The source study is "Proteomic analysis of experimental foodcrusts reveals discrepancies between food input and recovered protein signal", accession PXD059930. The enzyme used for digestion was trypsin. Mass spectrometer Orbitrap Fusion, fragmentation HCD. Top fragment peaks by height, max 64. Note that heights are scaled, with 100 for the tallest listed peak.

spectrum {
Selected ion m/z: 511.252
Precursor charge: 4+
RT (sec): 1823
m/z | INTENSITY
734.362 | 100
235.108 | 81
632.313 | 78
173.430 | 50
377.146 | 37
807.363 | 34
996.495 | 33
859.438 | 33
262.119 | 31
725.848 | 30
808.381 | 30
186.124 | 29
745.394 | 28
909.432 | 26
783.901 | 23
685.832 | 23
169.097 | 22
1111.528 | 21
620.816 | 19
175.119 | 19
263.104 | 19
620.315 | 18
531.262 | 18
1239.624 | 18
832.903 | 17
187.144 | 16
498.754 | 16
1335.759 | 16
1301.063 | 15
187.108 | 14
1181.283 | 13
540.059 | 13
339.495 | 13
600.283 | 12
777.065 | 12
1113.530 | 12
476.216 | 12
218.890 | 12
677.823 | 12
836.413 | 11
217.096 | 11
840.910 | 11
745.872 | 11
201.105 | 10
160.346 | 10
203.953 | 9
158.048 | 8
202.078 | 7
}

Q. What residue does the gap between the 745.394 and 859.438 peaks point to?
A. The peaks are 114.044 apart, matching asparagine (N) with residue mass 114.043.

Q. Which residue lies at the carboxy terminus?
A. Arginine, symbol R.

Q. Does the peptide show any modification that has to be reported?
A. No modifications to list.

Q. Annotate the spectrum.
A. 734.362 is y12++, 235.108 is internal-DF-CO, 632.313 is y5, 377.146 is internal-DFN, 996.495 is y8, 859.438 is y7, 262.119 is internal-FN, 725.848 is y12-NH3++, 745.394 is y6, 783.901 is y13++, 685.832 is y11++, 1111.528 is y9, 620.816 is y10++ 13C, 175.119 is y1, 263.104 is internal-DF, 620.315 is y10++, 531.262 is y4, 1239.624 is y10, 498.754 is y8++, 187.108 is a2, 476.216 is b4, 840.910 is y14++

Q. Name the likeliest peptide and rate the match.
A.
#1 VDFNVPMKDHNITNNQR | 99%

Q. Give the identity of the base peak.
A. Peak at m/z 734.362, assigned y12++: the last 12 residues (PMKDHNITNNQR), charge 2+.

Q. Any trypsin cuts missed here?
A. n = 1; after K8.